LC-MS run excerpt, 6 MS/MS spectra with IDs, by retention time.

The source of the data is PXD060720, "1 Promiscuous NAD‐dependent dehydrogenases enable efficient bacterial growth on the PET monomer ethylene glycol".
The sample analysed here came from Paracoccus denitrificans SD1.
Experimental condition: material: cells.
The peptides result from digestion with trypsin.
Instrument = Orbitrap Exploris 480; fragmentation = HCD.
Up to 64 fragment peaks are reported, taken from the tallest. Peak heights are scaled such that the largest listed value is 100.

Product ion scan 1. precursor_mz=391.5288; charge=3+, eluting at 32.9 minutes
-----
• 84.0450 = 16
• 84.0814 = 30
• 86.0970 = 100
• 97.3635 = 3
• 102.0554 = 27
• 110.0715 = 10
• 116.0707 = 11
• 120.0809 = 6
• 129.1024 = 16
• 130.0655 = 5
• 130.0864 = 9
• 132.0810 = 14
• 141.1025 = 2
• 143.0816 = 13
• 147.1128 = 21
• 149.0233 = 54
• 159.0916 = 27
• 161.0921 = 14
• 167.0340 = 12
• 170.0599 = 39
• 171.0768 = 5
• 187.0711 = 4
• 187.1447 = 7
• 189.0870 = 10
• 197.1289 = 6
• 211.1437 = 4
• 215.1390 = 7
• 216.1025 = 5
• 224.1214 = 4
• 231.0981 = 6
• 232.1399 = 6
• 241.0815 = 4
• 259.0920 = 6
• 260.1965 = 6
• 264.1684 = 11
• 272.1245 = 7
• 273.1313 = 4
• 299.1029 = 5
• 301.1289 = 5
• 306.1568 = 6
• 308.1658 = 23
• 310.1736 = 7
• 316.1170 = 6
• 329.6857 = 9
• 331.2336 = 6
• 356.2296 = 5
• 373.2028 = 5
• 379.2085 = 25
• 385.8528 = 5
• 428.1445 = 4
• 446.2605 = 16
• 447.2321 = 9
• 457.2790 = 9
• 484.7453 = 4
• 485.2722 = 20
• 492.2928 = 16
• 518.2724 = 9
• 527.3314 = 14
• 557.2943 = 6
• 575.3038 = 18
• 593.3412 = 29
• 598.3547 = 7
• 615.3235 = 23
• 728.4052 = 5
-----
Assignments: 84.0450: imm(E-H2O) | 84.0814: imm(K-NH3) | 86.0970: imm(L/I) | 102.0554: imm(E) | 110.0715: imm(H) | 129.1024: y1-H2O | 130.0864: y1-NH3 | 147.1128: y1 | 159.0916: imm(W) | 224.1214: y3++ | 306.1568: internal PAH | 308.1658: y5++ | 310.1736: y2 | 385.8528: prec-NH3+++ | 447.2321: y3 | 484.7453: y8-H2O++ | 518.2724: y4 | 615.3235: y5 | 728.4052: y6
Top hit: WEELPAHYK [99%]
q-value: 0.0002
Likely also present: KVAGELEDAIK (3+, m/z 391.55): 260.1965: y2 | 331.2336: y3 | 356.2296: b4 | 446.2605: y4 | 485.2722: b5 | 575.3038: y5 | 598.3547: b6

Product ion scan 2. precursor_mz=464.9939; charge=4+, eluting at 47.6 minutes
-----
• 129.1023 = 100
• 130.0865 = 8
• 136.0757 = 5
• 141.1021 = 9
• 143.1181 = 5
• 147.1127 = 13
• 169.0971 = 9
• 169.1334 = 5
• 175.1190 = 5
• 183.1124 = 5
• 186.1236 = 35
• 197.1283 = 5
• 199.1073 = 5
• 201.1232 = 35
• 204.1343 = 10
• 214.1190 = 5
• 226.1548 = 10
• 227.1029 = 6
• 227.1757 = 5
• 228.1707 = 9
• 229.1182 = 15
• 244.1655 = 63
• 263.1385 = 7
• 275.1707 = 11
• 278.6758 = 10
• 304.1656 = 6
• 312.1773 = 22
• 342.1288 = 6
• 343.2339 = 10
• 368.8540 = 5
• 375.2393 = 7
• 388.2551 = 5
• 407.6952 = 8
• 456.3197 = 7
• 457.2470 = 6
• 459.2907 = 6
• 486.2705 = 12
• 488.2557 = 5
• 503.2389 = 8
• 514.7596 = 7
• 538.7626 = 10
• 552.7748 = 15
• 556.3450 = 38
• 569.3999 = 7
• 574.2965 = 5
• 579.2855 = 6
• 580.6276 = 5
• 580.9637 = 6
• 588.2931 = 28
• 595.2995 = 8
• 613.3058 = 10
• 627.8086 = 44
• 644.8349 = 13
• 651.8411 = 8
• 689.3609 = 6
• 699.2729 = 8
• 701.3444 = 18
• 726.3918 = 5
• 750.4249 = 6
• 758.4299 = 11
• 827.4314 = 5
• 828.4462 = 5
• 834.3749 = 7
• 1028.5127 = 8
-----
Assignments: 129.1023: y1-H2O | 130.0865: y1-NH3 | 136.0757: imm(Y) | 147.1127: y1 | 186.1236: y2-H2O | 201.1232: a2 | 204.1343: y2 | 229.1182: b2 | 275.1707: y3 | 278.6758: y6++ | 342.1288: internal PED | 375.2393: internal VKF | 388.2551: y4 | 457.2470: y9++ | 459.2907: y5 | 514.7596: y10++ | 556.3450: y6 | 579.2855: y11++ | 627.8086: y12++ | 699.2729: internal PEDYGH | 701.3444: y13++ | 750.4249: y8 | 1028.5127: y10
Top hit: VEVKFPEDYGHPALAGK [99%]
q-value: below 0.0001

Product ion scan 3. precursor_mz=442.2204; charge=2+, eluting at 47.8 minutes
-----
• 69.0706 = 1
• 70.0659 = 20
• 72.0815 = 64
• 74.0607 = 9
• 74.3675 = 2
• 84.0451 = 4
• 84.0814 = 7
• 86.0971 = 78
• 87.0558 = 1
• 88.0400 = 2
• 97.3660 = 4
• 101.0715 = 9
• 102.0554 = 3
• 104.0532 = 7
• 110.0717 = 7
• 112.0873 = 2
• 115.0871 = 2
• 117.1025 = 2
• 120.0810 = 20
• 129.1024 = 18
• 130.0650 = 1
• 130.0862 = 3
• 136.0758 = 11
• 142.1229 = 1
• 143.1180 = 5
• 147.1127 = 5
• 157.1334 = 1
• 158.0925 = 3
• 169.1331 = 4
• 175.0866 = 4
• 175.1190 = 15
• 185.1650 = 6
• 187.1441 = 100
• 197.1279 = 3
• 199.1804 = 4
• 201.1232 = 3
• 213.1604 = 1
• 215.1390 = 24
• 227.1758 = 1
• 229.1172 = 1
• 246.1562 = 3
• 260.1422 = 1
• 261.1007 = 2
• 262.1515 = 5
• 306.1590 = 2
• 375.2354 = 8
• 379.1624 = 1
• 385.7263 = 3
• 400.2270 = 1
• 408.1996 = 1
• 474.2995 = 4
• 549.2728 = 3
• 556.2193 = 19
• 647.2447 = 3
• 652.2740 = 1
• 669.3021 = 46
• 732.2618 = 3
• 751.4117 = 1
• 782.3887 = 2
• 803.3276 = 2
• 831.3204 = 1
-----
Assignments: 74.0607: a1 | 86.0971: imm(L/I) | 88.0400: imm(D) | 112.0873: imm(R-NH3) | 136.0758: imm(Y) | 158.0925: y1-NH3 | 175.1190: y1 | 187.1441: a2 | 197.1279: b2-H2O | 199.1804: internal LL-CO | 201.1232: internal LD-CO | 215.1390: b2 | 227.1758: internal LL | 229.1172: internal LD | 261.1007: y2-NH3 | 556.2193: y4 | 652.2740: y5-NH3 | 669.3021: y5 | 782.3887: y6
Top hit: TLLDYCR [90%]

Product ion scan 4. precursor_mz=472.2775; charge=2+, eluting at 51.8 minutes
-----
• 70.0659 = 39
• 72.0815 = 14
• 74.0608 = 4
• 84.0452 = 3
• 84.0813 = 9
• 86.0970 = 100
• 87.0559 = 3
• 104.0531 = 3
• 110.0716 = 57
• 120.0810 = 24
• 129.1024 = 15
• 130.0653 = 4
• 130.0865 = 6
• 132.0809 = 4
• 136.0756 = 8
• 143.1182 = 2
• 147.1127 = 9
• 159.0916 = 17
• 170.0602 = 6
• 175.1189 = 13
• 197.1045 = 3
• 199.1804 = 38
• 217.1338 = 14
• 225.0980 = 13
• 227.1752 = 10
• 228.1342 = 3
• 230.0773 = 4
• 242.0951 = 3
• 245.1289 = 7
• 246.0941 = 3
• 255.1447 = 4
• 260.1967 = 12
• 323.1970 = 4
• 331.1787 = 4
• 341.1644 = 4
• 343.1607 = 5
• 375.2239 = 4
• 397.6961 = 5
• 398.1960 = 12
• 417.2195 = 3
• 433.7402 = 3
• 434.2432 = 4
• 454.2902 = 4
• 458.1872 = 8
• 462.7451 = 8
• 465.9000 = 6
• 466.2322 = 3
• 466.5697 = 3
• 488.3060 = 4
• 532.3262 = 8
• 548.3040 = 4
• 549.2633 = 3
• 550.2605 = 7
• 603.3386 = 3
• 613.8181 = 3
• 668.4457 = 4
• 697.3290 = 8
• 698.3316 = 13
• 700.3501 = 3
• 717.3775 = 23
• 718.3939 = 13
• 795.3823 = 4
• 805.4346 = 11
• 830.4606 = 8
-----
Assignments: 84.0813: imm(K-NH3) | 86.0970: imm(L/I) | 87.0559: imm(N) | 129.1024: y1-H2O | 130.0865: y1-NH3 | 147.1127: y1 | 199.1804: a2 | 227.1752: b2 | 260.1967: y2 | 343.1607: internal LND | 375.2239: y3 | 458.1872: internal NDLD | 488.3060: y4 | 603.3386: y5 | 700.3501: y6-NH3 | 717.3775: y6 | 830.4606: y7
Top hit: LLNDLDLK [99%]
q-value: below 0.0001

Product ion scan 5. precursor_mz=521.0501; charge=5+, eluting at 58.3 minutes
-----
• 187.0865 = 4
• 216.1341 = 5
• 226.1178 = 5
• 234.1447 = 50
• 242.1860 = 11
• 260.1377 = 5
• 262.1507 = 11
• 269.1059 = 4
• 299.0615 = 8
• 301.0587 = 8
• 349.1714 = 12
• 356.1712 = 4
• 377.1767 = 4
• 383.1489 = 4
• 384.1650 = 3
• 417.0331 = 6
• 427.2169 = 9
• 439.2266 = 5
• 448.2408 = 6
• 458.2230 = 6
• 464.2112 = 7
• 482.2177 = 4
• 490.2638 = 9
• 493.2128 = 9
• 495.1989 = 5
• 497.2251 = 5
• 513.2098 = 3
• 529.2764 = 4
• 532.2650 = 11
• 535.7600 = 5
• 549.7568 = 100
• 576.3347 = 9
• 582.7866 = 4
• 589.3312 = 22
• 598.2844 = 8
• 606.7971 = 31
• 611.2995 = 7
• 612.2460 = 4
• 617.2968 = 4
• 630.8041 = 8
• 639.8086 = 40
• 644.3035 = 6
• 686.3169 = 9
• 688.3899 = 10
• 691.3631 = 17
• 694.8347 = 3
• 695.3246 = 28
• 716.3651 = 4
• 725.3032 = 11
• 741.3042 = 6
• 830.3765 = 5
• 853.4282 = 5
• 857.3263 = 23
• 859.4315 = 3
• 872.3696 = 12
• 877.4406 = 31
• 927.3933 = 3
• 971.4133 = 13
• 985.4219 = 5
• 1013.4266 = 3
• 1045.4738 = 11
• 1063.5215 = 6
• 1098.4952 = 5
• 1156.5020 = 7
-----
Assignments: 216.1341: y2-H2O | 226.1178: internal PQ | 234.1447: y2 | 242.1860: b2 | 269.1059: internal HM | 349.1714: y3 | 383.1489: internal HMGG | 427.2169: b7++ | 439.2266: y7++ | 448.2408: y4 | 458.2230: internal DKVD | 529.2764: internal WDKV | 532.2650: y8++ | 549.7568: b10++ | 576.3347: y5 | 582.7866: y9++ | 598.2844: b11++ | 611.2995: y10++ | 617.2968: b5 | 630.8041: y11-H2O++ | 639.8086: y11++ | 691.3631: y6 | 694.8347: y12-H2O++ | 695.3246: y12-NH3++ | 716.3651: b6 | 853.4282: b7 | 859.4315: y7-H2O | 877.4406: y7 | 1063.5215: y8
Top hit: LKDMEVHMGGPQGGTWWDKVDSK [99%]
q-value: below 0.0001

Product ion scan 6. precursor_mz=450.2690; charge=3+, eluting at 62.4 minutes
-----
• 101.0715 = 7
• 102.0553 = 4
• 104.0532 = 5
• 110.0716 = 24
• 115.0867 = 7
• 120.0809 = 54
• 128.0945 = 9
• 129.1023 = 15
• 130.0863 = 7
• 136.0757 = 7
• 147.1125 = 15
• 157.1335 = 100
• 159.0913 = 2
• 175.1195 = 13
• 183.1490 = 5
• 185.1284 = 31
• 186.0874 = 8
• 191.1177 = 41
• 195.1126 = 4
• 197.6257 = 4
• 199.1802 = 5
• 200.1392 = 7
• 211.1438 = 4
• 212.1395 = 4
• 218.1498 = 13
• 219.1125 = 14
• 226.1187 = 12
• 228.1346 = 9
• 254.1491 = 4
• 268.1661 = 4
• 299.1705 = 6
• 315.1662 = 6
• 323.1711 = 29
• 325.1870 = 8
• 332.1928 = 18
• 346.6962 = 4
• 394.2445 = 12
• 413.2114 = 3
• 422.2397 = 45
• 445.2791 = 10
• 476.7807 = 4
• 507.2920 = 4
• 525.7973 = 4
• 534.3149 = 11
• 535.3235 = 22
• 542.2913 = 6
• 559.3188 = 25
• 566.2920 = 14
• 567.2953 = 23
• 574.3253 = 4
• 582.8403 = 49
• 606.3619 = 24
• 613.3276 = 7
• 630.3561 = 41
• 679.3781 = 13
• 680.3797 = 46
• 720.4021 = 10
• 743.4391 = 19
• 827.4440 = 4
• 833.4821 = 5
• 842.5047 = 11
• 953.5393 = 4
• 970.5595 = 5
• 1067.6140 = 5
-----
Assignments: 101.0715: imm(Q) | 129.1023: y1-H2O | 130.0863: y1-NH3 | 147.1125: y1 | 157.1335: a2 | 183.1490: internal LP-CO | 185.1284: b2 | 186.0874: internal AN | 195.1126: internal PP | 200.1392: y2-H2O | 211.1438: internal LP | 218.1498: y2 | 226.1187: internal PQ | 228.1346: internal QV | 299.1705: internal LAN | 315.1662: y3-NH3 | 323.1711: internal PPQ | 325.1870: internal PQV | 332.1928: y3 | 413.2114: internal ANLN | 422.2397: internal PPQV | 445.2791: y4 | 507.2920: b5 | 525.7973: y10-NH3++ | 534.3149: y10++ | 535.3235: internal PPQVL | 542.2913: y5-NH3 | 559.3188: y5 | 574.3253: y11-NH3++ | 582.8403: y11++ | 606.3619: b6 | 613.3276: y6-NH3 | 630.3561: y6 | 743.4391: y7 | 842.5047: y8 | 953.5393: y9-NH3 | 970.5595: y9 | 1067.6140: y10
Top hit: ALPPQVLANLNAK [99%]
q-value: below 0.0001